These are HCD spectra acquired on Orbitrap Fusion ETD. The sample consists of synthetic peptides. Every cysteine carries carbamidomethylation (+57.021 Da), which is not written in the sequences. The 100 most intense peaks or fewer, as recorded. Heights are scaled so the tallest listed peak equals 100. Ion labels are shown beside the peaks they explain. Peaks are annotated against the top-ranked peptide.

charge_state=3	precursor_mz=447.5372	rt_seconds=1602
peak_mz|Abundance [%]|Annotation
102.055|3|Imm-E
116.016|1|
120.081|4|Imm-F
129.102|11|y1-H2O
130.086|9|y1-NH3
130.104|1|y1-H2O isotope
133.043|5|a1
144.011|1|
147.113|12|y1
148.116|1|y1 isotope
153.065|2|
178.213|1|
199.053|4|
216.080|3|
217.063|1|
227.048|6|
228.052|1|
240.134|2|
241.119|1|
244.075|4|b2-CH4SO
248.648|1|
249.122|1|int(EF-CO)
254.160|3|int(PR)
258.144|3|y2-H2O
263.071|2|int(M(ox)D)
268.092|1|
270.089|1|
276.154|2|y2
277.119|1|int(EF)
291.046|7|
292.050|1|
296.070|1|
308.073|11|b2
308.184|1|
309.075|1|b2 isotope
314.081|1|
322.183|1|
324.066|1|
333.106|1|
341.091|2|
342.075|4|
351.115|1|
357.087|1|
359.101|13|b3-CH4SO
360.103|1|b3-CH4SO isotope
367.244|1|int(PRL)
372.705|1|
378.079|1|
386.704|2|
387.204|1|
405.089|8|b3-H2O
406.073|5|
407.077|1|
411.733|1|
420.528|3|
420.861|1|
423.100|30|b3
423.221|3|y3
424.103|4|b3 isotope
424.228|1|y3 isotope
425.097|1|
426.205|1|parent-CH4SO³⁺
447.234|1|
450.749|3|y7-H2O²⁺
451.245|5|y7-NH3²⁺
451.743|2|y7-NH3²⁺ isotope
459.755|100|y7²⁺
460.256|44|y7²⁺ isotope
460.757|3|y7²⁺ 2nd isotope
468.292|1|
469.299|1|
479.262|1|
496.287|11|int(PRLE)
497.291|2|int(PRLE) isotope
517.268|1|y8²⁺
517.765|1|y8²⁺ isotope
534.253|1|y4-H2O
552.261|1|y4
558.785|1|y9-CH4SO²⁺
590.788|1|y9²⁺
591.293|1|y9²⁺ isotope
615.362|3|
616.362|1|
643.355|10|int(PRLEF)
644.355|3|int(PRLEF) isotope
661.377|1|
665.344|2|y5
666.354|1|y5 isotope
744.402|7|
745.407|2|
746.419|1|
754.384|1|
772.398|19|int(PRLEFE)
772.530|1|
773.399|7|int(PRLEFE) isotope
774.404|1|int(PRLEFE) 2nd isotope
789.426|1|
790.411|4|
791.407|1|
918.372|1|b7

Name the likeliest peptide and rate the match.
CM(ox)DPRLEFEK (0.99)

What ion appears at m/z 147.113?
m/z 147.113 is assigned as y1, that is, the last residue (K), charge 1+.

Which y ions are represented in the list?
y1, y2, y3, y4, y5, y7, y8 and y9.